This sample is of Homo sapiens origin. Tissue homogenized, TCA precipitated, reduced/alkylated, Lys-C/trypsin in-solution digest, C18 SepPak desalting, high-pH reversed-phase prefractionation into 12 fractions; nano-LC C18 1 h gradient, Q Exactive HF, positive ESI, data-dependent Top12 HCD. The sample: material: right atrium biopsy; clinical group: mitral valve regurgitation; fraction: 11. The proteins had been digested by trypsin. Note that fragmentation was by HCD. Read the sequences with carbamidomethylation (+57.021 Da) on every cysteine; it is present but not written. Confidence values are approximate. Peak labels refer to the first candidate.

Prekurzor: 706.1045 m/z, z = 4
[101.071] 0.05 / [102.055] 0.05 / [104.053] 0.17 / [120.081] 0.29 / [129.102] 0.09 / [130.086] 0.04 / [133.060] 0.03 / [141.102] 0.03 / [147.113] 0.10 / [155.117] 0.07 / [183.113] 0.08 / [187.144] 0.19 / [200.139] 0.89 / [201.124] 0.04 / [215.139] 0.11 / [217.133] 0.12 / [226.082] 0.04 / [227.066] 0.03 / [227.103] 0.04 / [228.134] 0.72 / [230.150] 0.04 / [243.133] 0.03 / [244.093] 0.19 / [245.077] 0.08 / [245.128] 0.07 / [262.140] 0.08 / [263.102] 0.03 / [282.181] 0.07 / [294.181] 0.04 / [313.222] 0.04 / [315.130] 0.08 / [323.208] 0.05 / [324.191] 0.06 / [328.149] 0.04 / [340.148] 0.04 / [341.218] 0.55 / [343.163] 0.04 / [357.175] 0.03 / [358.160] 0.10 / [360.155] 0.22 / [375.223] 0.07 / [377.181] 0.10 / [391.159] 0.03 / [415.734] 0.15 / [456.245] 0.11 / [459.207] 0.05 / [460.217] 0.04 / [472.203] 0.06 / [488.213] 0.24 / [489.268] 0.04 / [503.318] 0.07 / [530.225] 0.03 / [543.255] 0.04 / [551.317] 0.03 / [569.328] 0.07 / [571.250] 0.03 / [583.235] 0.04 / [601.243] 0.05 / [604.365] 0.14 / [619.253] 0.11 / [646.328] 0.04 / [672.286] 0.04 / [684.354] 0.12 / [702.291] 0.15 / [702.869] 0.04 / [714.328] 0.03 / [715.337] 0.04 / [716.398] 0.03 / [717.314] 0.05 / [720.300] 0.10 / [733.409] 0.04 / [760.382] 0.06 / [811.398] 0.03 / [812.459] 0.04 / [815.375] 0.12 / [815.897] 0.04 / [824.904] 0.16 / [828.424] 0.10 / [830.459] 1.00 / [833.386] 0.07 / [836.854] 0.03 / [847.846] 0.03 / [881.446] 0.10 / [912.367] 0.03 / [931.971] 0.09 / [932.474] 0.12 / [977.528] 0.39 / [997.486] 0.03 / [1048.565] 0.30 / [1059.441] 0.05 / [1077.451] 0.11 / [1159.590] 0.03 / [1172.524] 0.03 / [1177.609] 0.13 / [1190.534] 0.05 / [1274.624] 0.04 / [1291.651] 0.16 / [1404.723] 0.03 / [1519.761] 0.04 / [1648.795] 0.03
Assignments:
y7	830.459
a2	200.139
b2	228.134
b3	341.218
y8	977.528
y9	1048.565
imm F	120.081
internal-PFDQ	488.213
internal-PFD	360.155
internal-TI-CO	187.144
internal-DQ	244.093
imm M	104.053
y11	1291.651
y14++	824.904
y7++	415.734
y5	604.365
y10	1177.609
internal-PF-CO	217.133
y16++ M+1	932.474
internal-PETKLD	684.354
internal-PFDQM	619.253
internal-PETK	456.245
internal-TI	215.139
internal-IED	358.160
y1	147.113
internal-PFDQMT	720.300
y15++	881.446
b7	828.424
y1-H2O	129.102
y16++	931.971
internal-NEA	315.130
internal-ED	245.077
y2	262.140
internal-PF	245.128
y3	375.223
y4	503.318
internal-PETKL	569.328
b3-NH3	324.191
internal-EDLN	472.203
y13++	760.382
imm Q	101.071
internal-TIED	459.207
b3-H2O	323.208
imm E	102.055
y12++	702.869
y11++	646.328
internal-PE	227.103
y1-NH3	130.086
y6	733.409
y11-NH3	1274.624
internal-TK	230.150
internal-DLN	343.163
y8++	489.268
internal-PET	328.149
internal-IED-H2O	340.148
a3	313.222
y13	1519.761
y14-H2O++	815.897
y10-H2O	1159.590
internal-ED-H2O	227.066
internal-LNE	357.175
internal-IE	243.133
y14	1648.795
b7-NH3	811.398
y17++	997.486
internal-FDQ	391.159
internal-FD	263.102
y12	1404.723
Proposed peptides:
* NLIPFDQMTIEDLNEAFPETKLDK (prob. 0.99)
Chemical formula: C126H197N29O42S; Calculated mass: 2820.3892 Da; Mass error: -0.1 ppm; Matched intensity: 84%; Bond coverage: 19 of 23; Source protein: ATP synthase peripheral stalk subunit d, mitochondrial (ATP5PD, O75947); Organism: Homo sapiens; Neutral mass: 2820.389 Da; Residues the ladder does not order: N1-L2, P4-Q7